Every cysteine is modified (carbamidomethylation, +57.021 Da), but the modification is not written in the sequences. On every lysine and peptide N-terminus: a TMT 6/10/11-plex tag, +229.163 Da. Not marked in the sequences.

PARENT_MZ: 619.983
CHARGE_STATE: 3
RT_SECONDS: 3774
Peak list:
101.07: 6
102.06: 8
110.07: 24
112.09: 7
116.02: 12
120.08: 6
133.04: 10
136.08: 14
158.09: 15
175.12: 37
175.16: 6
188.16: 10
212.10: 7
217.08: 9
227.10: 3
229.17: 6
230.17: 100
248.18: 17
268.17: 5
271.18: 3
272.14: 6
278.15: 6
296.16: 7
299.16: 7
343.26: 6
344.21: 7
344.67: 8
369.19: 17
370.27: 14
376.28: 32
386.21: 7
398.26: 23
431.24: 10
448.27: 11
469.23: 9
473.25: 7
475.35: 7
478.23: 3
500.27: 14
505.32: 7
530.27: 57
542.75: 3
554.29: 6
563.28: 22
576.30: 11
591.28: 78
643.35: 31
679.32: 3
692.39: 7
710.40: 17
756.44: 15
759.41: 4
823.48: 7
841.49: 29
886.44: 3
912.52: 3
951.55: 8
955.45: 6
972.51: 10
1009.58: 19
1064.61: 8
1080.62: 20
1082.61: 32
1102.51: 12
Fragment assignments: 230.17 is intact tag, 591.28 is b3, 530.27 is y5, 175.12 is y1, 643.35 is y6, 563.28 is a3, 369.19 is y3-NH3, 756.44 is y7, 158.09 is y1-NH3, 1102.51 is b8, 133.04 is C(cam) immonium, 431.24 is b2, 972.51 is y9, 102.06 is E immonium, 112.09 is R-NH3 immonium, 296.16 is int. PPT, 386.21 is y3, 344.21 is b1, 473.25 is y4, 272.14 is y2-NH3, 278.15 is int. PPT-H2O, 955.45 is b7-H2O, 886.44 is b6
Proposed sequence: NSCPPTSELLGSPNR [99%]
Modifications: only the fixed ones
Formula: C74[13C]4H129N22[15N]O27S
Calculated monoisotopic mass: 1856.9254 Da
Explained intensity: 52%
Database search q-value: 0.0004
Source protein: Glutathione peroxidase (GPX3, A0ABI7YDU6)
Location: 153-167
Precursor neutral mass: 1856.927 Da
Residues whose order the peaks leave open: P4-T6, S7-E8, P13-N14

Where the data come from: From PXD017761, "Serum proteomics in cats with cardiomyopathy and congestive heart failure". The biological source of the sample is Felis catus. Recorded for this sample: material: serum. The digest was prepared with trypsin. The instrument in this experiment was Q Exactive.